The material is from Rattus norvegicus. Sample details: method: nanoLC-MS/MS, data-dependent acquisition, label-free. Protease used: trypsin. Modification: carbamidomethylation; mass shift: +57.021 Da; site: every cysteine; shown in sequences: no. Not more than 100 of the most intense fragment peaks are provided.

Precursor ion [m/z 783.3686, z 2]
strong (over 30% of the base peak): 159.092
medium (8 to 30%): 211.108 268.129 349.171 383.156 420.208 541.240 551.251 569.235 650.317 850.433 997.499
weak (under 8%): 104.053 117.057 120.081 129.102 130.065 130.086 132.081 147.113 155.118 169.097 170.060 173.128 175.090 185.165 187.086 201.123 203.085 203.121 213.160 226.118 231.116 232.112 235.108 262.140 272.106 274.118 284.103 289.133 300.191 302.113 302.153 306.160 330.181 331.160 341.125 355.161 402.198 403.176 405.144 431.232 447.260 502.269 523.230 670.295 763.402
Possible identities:
1. LN[Ammonia-loss]GDWFSIVMASDK - 75%
Annotated peaks: Imm-M (104.053), Imm-F (120.081), y1-H2O (129.102), y1-NH3 (130.086), y1 (147.113), Imm-W (159.092), int SI-CO (173.128), int MA-CO (175.090), int IV-CO (185.165), int SI (201.123), int MA (203.085), int VM-CO (203.121), b2 (211.108), int IV (213.160), int VM (231.116), int FS (235.108), y2 (262.140), b3 (268.129), int DW-CO (274.118), int SIV (300.191), int DW (302.113), int VMA (302.153), y3-H2O (331.160), y3 (349.171), a4 (355.161), b4 (383.156), y4-H2O (402.198), int MASD (405.144), y4 (420.208), int SIVM (431.232), int FSIV (447.260), a5 (541.240), y5 (551.251), b5 (569.235), y6 (650.317), y7 (763.402), y8 (850.433), y9 (997.499)